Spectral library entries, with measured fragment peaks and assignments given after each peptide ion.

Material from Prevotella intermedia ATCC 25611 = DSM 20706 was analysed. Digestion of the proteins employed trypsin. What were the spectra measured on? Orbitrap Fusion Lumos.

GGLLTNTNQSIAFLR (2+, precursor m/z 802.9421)
110.071 ... 34
120.081 ... 85 (imm F)
129.102 ... 100
136.076 ... 64
147.113 ... 38
159.092 ... 54
175.119 ... 178 (y1)
178.248 ... 67
183.113 ... 54
183.149 ... 42
187.144 ... 57 (internal LT-CO)
200.139 ... 48 (a3)
209.129 ... 53
211.143 ... 45
215.139 ... 83 (internal LT)
216.098 ... 105 (internal TN)
228.134 ... 700 (b3)
270.109 ... 39
284.160 ... 69
288.203 ... 132 (y2)
301.188 ... 47
311.172 ... 87 (internal LTN-H2O)
313.224 ... 111 (a4)
329.182 ... 106 (internal LTN)
339.130 ... 59
341.219 ... 80 (b4)
408.187 ... 78
414.272 ... 57 (a5)
424.257 ... 61 (b5-H2O)
435.272 ... 194 (y3)
442.267 ... 76 (b5)
506.309 ... 343 (y4)
538.299 ... 36 (b6-H2O)
573.307 ... 41 (y10-H2O++)
619.393 ... 131 (y5)
624.327 ... 54 (y11-NH3++)
639.346 ... 60 (b7-H2O)
680.870 ... 47 (y12-NH3++)
706.425 ... 329 (y6)
742.342 ... 48
783.448 ... 41
784.921 ... 36
785.423 ... 49
790.447 ... 155
794.436 ... 39 (parent-NH3++)
817.457 ... 46 (y7-NH3)
834.484 ... 275 (y7)
903.536 ... 41
931.500 ... 55 (y8-NH3)
948.527 ... 492 (y8)
1032.550 ... 35 (y9-NH3)
1049.574 ... 572 (y9)
1052.543 ... 39
1113.667 ... 158
1114.670 ... 162
1145.605 ... 79 (y10-H2O)
1146.594 ... 197 (y10-NH3)
1163.617 ... 727 (y10)
1246.653 ... 105 (y11-H2O)
1247.641 ... 215 (y11-NH3)
1264.664 ... 999 (y11)
1275.635 ... 41
1377.748 ... 71 (y12)
1378.748 ... 100 (y12 M+1)
Posterior probability: 99%